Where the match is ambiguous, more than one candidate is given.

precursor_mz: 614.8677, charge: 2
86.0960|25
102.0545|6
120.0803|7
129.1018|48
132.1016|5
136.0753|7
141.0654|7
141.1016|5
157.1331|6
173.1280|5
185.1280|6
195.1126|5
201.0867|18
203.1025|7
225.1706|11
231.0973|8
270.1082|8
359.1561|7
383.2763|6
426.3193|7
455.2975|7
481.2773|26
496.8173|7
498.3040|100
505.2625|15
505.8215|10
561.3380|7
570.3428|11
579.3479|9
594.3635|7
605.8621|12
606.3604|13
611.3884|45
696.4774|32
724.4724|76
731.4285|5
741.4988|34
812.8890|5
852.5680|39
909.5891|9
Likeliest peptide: RILDLLKGTEA
Certainty: 0.99
Monoisotopic mass: 1227.7187 Da | Intensity explained: 74% | Bond coverage: 8 of 10 | Organism: Homo sapiens | Stretches of unproven order: R1-L3
Fragment assignments: {"86.0960": "immonium L/I", "102.0545": "immonium E", "201.0867": "y2-H2O", "203.1025": "internal-TE-CO", "231.0973": "internal-TE", "359.1561": "y4-H2O", "383.2763": "b3", "455.2975": "b8^2", "481.2773": "b4-NH3", "496.8173": "b9-H2O^2", "498.3040": "b4", "505.2625": "y5", "505.8215": "b9^2", "561.3380": "b10-H2O^2", "570.3428": "b10^2", "594.3635": "b5-NH3", "605.8621": "precursor-H2O^2", "606.3604": "precursor-H2O^2+i", "611.3884": "b5", "696.4774": "a6", "724.4724": "b6", "731.4285": "y7", "852.5680": "b7", "909.5891": "b8"}

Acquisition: Sample organism: Homo sapiens. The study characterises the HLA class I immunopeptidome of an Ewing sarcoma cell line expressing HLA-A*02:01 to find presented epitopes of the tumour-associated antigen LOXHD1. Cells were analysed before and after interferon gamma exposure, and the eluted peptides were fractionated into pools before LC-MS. Conditions of this sample: run type: fraction series; strain: SK-N-MC expressing HLA-A*02:01; material: cells; health: Ewing sarcoma; treatment: interferon gamma; dose: 100 IU/mL; time: 24 h; extract: HLA class I peptides (bb7.2 immunoprecipitation); fraction: 3. These peptides were analyzed without prior protease digestion. These are HCD spectra acquired on Orbitrap Fusion.